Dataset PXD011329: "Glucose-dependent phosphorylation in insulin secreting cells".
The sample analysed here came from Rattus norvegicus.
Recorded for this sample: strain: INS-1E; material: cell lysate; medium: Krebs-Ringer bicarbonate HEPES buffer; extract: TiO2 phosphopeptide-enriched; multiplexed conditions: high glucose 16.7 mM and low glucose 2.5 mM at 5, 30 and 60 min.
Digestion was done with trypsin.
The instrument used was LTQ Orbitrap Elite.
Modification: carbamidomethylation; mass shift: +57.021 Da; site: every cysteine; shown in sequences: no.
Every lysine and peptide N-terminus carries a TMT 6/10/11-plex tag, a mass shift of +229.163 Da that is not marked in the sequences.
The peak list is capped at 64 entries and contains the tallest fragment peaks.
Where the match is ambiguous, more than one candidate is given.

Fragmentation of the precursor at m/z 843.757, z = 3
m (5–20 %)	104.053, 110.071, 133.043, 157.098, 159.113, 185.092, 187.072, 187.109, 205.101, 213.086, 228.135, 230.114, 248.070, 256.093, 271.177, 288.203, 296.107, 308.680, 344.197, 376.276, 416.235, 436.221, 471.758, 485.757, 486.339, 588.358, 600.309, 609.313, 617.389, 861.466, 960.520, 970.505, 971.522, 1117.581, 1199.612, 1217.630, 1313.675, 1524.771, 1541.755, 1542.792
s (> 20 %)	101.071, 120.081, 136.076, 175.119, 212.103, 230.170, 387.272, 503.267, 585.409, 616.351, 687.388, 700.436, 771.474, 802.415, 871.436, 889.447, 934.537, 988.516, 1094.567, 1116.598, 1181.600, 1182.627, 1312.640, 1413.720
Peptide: GESLADSVQTMSCYADVVVLR (very high)
Formula: C104[13C]4H178N27[15N]O37S2
Calculated monoisotopic mass: 2528.2454 Da
Explained intensity: 77%
Cleavages seen: 18 of 20
From protein: Multifunctional protein CAD (Cad, A0A8I5ZMM2)
Species: Rattus norvegicus
Fragment matches:
* 175.12 = y1+ +R
* 288.20 = y2+ +L
* 387.27 = y3+ +V
* 486.34 = y4+ +V
* 585.41 = y5+ +V
* 700.44 = y6+ +D
* 771.47 = y7+ +A
* 934.54 = y8+ +Y
* 1094.57 = y9+ +C
* 1181.60 = y10+ +S
* 1312.64 = y11+ +M
* 1541.76 = y13+ +QT
* 416.24 = b2+ +GE
* 503.27 = b3+ +S
* 616.35 = b4+ +L
* 687.39 = b5+ +A
* 802.42 = b6+ +D
* 889.45 = b7+ +S
* 988.52 = b8+ +V
* 1217.63 = b10+ +QT
* 271.18 = y2-NH3+
* 871.44 = b7-H2O+
* 970.51 = b8-H2O+
* 1199.61 = b10-H2O+
* 588.36 = a4+
* 960.52 = a8+
* 159.11 = int(SV-CO)
* 187.07 = int(AD)
* 187.11 = int(SV)
* 212.10 = int(QT-H2O)
* 228.14 = int(VQ)
* 230.11 = int(QT)
* 248.07 = int(SC)
* 101.07 = Q immonium
* 104.05 = M immonium
* 133.04 = C(cam) immonium
* 136.08 = Y immonium
* 230.17 = tag ion